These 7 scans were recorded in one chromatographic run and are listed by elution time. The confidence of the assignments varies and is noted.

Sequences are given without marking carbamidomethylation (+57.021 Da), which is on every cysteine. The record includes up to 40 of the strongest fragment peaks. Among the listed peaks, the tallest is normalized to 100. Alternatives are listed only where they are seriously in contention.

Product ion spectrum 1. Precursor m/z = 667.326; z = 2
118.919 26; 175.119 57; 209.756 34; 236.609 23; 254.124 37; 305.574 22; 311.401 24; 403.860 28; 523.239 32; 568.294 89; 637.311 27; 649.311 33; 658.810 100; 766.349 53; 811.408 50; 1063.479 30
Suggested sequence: NRHDKDQQHR (90%)
Modified residues: none | Theoretical neutral mass: 1332.6395 Da | Bonds covered: 3 of 9 | Taxon: Homo sapiens | Residues whose order the peaks leave open: N1-D4, K5-D6, Q7-H9
Fragment assignments: 175.12 [y1], 568.29 [y4], 811.41 [y6], 523.24 [b4], 766.35 [b6], 254.12 [b2-NH3], 658.81 [precursor-NH3++]

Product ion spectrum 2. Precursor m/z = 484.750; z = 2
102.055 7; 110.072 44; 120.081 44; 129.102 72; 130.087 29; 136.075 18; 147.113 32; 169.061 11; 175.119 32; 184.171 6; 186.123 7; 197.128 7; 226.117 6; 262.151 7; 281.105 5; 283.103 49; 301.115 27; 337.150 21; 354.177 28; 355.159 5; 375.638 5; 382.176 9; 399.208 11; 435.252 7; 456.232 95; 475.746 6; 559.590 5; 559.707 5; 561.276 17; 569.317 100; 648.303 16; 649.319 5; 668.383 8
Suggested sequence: EGNVLGHSR (99%)
Modified residues: none | Theoretical neutral mass: 967.4835 Da | Bonds covered: 6 of 8 | Taxon: Homo sapiens | Residues whose order the peaks leave open: E1-N3
Fragment assignments: 175.12 [y1], 262.15 [y2], 399.21 [y3], 456.23 [y4], 569.32 [y5], 668.38 [y6], 301.12 [b3], 354.18 [b7++], 169.06 [b2-H2O], 283.10 [b3-H2O], 382.18 [b4-H2O], 102.06 [a1], 475.75 [precursor-H2O++], 110.07 [Imm-H]

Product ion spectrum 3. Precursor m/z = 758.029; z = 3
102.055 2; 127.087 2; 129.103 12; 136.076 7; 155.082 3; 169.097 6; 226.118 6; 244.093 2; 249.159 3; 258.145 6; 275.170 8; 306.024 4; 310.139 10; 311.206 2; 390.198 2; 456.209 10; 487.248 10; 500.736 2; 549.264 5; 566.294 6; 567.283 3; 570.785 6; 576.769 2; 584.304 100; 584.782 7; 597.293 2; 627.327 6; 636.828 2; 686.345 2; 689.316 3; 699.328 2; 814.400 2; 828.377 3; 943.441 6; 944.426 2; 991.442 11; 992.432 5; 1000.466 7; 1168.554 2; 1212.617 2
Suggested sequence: KNDKEAAGEGPALYEDPPDQK (99%)
Modified residues: none | Theoretical neutral mass: 2271.0655 Da | Bonds covered: 13 of 20 | Taxon: Homo sapiens | Residues whose order the peaks leave open: K1-A6, A7-G8, Q20-K21
Fragment assignments: 275.17 [y2], 390.20 [y3], 487.25 [y4], 584.30 [y5], 699.33 [y6], 828.38 [y7], 991.44 [y8], 686.35 [b6], 814.40 [b8], 943.44 [b9], 1000.47 [b10], 500.74 [b10++], 549.26 [b11++], 1168.55 [b12], 584.78 [b12++], 129.10 [y1-H2O], 258.15 [y2-NH3], 566.29 [y5-H2O], 567.28 [y5-NH3], 226.12 [b2-NH3], 597.29 [b5-H2O], 127.09 [int GP-CO], 155.08 [int GP], 169.10 [int PA], 244.09 [int DQ], 310.14 [int DPP], 689.32 [int PALYED], 102.06 [Imm-E], 136.08 [Imm-Y]

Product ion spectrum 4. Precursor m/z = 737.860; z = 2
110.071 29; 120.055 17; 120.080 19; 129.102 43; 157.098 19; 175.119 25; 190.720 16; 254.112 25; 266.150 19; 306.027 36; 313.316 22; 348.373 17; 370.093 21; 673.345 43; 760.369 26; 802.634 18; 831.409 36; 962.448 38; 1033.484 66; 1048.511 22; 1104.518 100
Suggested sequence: SPSVAAMASPQLCR (99%)
Modified residues: only the fixed ones | Theoretical neutral mass: 1473.7068 Da | Bonds covered: 7 of 13 | Taxon: Homo sapiens | Residues whose order the peaks leave open: S1-V4, P10-C13
Fragment assignments: 175.12 [y1], 673.35 [y5], 760.37 [y6], 831.41 [y7], 962.45 [y8], 1033.48 [y9], 1104.52 [y10], 254.11 [b3-H2O], 157.10 [a2]

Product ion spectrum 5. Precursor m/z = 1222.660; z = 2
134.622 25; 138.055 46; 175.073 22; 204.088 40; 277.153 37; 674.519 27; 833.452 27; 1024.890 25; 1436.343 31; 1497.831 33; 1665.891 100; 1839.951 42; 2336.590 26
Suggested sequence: YLLSQSSPAPLTAAEEELRQIK (60%); alternatively something else (40%)
Fragment assignments: 1497.83 [y13], 1665.89 [y15], 833.45 [y15++], 1839.95 [y17], 277.15 [b2]

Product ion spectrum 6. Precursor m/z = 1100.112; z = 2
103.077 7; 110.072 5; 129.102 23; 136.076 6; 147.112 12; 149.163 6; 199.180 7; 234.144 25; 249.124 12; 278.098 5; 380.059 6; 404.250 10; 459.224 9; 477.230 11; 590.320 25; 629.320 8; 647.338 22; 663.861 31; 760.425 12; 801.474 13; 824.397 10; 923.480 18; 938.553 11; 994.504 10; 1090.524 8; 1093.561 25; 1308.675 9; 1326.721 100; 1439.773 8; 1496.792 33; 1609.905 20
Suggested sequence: ILDTFLGLPQYHGLQVAVSK (90%)
Modified residues: none | Theoretical neutral mass: 2198.2099 Da | Bonds covered: 8 of 19 | Taxon: Homo sapiens | Residues whose order the peaks leave open: I1-F5, L6-G7, P9-Y11, G13-V16, A17-V18
Fragment assignments: 147.11 [y1], 234.14 [y2], 404.25 [y4], 801.47 [y8], 938.55 [y9], 1326.72 [y12], 663.86 [y12++], 1609.91 [y15], 590.32 [b5], 760.43 [b7], 129.10 [y1-H2O], 199.18 [a2], 249.12 [int TF], 110.07 [Imm-H], 136.08 [Imm-Y]

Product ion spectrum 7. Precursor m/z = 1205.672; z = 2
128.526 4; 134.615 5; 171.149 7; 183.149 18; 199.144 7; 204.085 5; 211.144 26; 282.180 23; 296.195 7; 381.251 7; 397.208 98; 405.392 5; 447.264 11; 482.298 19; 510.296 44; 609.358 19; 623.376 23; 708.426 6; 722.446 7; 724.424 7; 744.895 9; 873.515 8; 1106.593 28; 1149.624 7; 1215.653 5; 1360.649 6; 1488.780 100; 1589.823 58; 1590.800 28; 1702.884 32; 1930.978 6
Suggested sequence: VVPLADIITPNQFEAELLSGRK (90%)
Modified residues: none | Theoretical neutral mass: 2409.3268 Da | Bonds covered: 8 of 21 | Taxon: Homo sapiens | Residues whose order the peaks leave open: L4-I7, P10-Q12, F13-E14, A15-L18, S19-K22
Fragment assignments: 447.26 [y4], 873.52 [y8], 1149.62 [y10], 1488.78 [y13], 744.90 [y13++], 1589.82 [y14], 1702.88 [y15], 1106.59 [y20++], 199.14 [b2], 296.20 [b3], 708.43 [b7], 171.15 [a2], 183.15 [int PL-CO], 211.14 [int PL], 282.18 [int PLA], 381.25 [int VPLA], 397.21 [int PLAD], 623.38 [int PLADII]

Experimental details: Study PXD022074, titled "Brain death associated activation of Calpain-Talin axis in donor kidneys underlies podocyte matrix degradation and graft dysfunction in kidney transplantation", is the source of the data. Sample organism: Homo sapiens. Conditions of this sample: run type: fraction series; material: kidney cortex biopsy, pooled; fraction: gel slice 16. Digest: trypsin. Mass spectrometer: Q Exactive HF.